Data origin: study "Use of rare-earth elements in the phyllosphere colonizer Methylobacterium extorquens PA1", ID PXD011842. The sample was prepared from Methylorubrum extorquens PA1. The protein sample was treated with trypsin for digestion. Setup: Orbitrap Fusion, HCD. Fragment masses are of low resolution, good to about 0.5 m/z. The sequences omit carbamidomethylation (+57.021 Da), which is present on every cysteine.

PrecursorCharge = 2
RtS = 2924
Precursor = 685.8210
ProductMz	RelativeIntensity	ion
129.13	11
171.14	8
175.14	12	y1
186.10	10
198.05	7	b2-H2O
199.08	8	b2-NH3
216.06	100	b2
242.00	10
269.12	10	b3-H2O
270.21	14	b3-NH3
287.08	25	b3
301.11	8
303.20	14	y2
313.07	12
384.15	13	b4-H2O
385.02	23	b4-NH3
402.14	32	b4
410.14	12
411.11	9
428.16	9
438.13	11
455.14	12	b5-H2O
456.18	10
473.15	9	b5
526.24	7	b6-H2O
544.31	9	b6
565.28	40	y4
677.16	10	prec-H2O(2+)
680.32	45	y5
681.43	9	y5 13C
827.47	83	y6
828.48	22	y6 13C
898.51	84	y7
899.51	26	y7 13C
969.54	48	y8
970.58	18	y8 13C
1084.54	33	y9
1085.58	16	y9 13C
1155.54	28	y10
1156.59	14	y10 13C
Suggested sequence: TNADAAFDYVQR
How sure: 0.99
Modified residues: none
Chemical formula: C59H87N17O21
Theoretical neutral mass: 1369.6262 Da
Precursor error: +0.9 ppm
Bond coverage: 9 of 11
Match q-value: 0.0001
Stretches of unproven order: T1-N2, Y9-V10